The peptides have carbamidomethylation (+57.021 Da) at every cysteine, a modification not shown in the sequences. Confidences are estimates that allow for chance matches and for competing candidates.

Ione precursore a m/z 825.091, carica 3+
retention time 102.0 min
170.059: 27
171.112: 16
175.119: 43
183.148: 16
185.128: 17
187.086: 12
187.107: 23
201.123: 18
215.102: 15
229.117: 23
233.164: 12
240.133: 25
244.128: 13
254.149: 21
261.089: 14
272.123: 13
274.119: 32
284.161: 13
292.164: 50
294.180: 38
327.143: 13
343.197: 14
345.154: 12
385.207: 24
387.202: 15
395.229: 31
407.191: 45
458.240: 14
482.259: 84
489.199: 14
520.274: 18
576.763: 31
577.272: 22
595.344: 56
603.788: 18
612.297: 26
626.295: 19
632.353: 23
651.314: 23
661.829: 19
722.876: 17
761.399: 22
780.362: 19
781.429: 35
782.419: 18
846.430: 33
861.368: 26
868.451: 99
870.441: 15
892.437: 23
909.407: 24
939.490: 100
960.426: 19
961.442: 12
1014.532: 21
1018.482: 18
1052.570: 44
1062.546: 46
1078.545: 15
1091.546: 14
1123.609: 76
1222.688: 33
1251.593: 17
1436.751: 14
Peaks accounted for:
* 294.180 = y(2)
* 395.229 = y(3)
* 482.259 = y(4)
* 595.344 = y(5)
* 781.429 = y(6)
* 868.451 = y(7)
* 939.490 = y(8)
* 1052.570 = y(9)
* 1123.609 = y(10)
* 1222.688 = y(11)
* 1091.546 = y(19)(2+)
* 292.164 = b(2)
* 407.191 = b(3)
* 520.274 = b(4)
* 651.314 = b(5)
* 780.362 = b(6)
* 909.407 = b(7)
* 576.763 = b(9)(2+)
* 1251.593 = b(10)
* 626.295 = b(10)(2+)
* 171.112 = int. VA
* 185.128 = int. AL
* 187.107 = int. DV-CO
* 201.123 = int. LS
* 215.102 = int. DV
* 229.117 = int. DL
* 244.128 = int. KD
* 261.089 = int. ME
* 274.119 = int. SW
* 327.143 = int. ASW-H2O
* 343.197 = int. KDV
* 345.154 = int. ASW
* 385.207 = int. DVVA
* 387.202 = int. SWL
* 458.240 = int. LASW
* 489.199 = int. DLME
Best candidate: YKDLMEEKDVVALASWLSTFK (99%)
Chemical formula: C114H177N25O34S | Calculated monoisotopic mass: 2472.2610 Da | Protein's organism: Nitrospira moscoviensis | Measured neutral mass: 2472.251 Da

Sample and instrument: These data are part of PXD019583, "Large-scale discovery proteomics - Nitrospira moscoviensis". The analysed material came from Nitrospira moscoviensis. Conditions of this sample: run type: fraction series; strain: M-1; genome: NZ_CP011801.1; material: cells; medium: NOB mineral salts medium with nitrite; setting: membrane bioreactor, steady state; extract: soluble protein fraction, high pH reversed-phase fractionated; fraction: high pH fraction 8. Cleaved with trypsin. Which instrument? Q Exactive.